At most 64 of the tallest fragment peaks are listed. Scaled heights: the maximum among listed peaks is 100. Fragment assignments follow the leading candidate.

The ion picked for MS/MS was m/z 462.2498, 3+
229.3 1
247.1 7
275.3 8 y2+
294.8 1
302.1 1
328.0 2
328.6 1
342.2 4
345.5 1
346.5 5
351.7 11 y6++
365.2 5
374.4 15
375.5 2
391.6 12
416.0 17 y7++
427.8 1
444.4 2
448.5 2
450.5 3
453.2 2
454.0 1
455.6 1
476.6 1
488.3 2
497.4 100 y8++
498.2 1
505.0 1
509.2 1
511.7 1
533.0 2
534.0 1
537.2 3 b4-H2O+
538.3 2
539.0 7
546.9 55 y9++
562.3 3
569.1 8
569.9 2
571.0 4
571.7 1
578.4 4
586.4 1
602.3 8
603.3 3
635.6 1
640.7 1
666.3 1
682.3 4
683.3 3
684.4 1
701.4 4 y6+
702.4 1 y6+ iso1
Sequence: EYVYELVVDKK, confident
Modified residues: none
Chemical formula: C65H101N13O20
Intensity explained: 59%
Cleavages seen: 5 of 10
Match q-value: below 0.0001

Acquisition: This one is from Bemisia tabaci. Sample details: material: whole adult insects; medium: cotton seedlings. Protein cleavage by trypsin. Instrument: LTQ Orbitrap Velos. Low-resolution MS/MS; allow 0.5 m/z on fragment masses.